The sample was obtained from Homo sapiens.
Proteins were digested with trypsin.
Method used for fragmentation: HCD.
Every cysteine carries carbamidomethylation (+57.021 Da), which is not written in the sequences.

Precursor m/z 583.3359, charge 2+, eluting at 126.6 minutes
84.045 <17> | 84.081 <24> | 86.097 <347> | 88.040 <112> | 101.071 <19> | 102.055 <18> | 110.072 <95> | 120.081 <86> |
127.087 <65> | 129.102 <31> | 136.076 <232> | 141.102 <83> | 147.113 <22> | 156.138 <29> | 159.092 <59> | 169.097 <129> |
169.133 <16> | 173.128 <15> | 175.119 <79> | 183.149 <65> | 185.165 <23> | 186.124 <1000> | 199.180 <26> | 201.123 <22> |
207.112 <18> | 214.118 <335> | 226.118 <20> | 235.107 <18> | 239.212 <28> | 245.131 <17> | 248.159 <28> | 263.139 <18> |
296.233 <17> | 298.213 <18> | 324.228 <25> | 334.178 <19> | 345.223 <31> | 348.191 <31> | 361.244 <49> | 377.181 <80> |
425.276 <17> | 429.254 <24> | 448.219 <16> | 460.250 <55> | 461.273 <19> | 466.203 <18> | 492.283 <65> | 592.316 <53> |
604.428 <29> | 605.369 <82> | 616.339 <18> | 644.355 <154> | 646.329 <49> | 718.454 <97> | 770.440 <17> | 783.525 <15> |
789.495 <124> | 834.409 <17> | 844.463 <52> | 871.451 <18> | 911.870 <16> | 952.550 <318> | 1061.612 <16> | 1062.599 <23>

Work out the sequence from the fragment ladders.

Precursor m/z = 583.3359, charge = 2+, neutral mass = 1164.657 Da.

With water plus a proton (19.018) as the starting point, the y ladder from the C-terminus reads:
y1 147.113: +128.095 = K
y2 248.159: +101.046 = T
y3 361.244: +113.085 = L/I
y4 492.283: +131.039 = M
y5 605.369: +113.086 = L/I
y6 718.454: +113.085 = L/I
y7 789.495: +71.041 = A
y8 952.550: +163.055 = Y
MH+ exceeds the last y ion by 213.11, corresponding to perhaps G + R, or N + V (order unknown)

We read the b series from the N-terminus, starting from a proton (1.007):
b2 214.118: +213.111 = perhaps G + R, or N + V (order unknown)
b3 377.181: +163.063 = Y
b4 448.219: +71.038 = A

Together the steps give [213.111 Da]YALLMLTK, with each open stretch written as its mass. Mass does not tell L from I, so L stands for either.

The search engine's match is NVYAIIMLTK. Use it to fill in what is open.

The gap of 213.111 is NV, calculated 213.111.
Calculated mass 1164.658 Da; observed 1164.657 Da.

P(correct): 99%
Peak annotations: immonium K-NH3 (84.081) | immonium L/I (86.097) | y1-H2O (129.102) | immonium Y (136.076) | y1 (147.113) | a2 (186.124) | internal YA-CO (207.112) | b2 (214.118) | internal YA (235.107) | internal IM (245.131) | y2 (248.159) | internal VY (263.139) | internal AII (298.213) | internal VYA (334.178) | internal YAI (348.191) | y3 (361.244) | b3 (377.181) | internal AIIM (429.254) | b4 (448.219) | internal YAII (461.273) | y4 (492.283) | y5 (605.369) | y6 (718.454) | y7 (789.495) | y8 (952.550)